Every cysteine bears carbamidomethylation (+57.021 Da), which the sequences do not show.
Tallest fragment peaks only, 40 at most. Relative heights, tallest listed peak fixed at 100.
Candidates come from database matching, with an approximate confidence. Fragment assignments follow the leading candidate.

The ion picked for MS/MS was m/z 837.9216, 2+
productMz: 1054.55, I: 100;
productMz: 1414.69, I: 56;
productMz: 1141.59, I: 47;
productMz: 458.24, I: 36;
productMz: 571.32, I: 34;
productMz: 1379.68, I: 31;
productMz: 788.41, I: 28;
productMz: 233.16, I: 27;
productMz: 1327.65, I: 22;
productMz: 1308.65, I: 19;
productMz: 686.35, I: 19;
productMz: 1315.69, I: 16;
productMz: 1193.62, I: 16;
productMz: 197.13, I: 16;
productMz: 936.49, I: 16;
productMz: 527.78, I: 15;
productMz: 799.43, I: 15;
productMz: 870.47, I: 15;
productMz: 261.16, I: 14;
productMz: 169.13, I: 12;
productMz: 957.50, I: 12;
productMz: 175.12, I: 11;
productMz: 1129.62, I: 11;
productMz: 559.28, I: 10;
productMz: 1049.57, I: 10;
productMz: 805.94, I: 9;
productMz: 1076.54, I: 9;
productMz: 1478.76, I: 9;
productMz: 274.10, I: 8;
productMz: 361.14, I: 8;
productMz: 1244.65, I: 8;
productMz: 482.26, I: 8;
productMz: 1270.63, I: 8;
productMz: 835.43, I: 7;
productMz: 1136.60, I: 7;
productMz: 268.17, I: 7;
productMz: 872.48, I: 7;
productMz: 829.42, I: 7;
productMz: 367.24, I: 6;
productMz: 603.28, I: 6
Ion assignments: {"175.12": "y1+", "458.24": "y4+", "571.32": "y5+", "686.35": "y6+", "799.43": "y7+", "870.47": "y8+", "957.50": "y9+", "1054.55": "y10+", "527.78": "y10++", "1141.59": "y11+", "1270.63": "y12+", "1327.65": "y13+", "1414.69": "y14+", "261.16": "b2+", "603.28": "b6-H2O+", "233.16": "a2+", "829.42": "prec-NH3++", "274.10": "internal SGE", "361.14": "internal SGES"}
Putative peptide: FLSGESPSALDLPADR (99%)
PTMs: none; Formula: C73H115N19O26; Calculated monoisotopic mass: 1673.8261 Da; Intensity explained: 64%; Organism: Ferrimicrobium acidiphilum; Stretches of unproven order: F1-L2, P13-D15
Further peaks fit a co-eluting peptide: VPVADGSLTDVTM[Oxidation]VVR (2+, m/z 837.94): b2+ 197.13, b4+ 367.24, b5+ 482.26, y7+ 835.43, y9+ 1049.57, y10+ 1136.60, y11+ 1193.62, y12+ 1308.65, y13+ 1379.68

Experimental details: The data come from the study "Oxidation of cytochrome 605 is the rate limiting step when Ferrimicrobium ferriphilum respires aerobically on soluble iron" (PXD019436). The sample material stems from Ferrimicrobium acidiphilum DSM 19497. The sample: strain: DSM 19497; material: cells. Digestion of the proteins employed trypsin. Tandem mass spectra were obtained on Orbitrap Fusion by means of HCD fragmentation.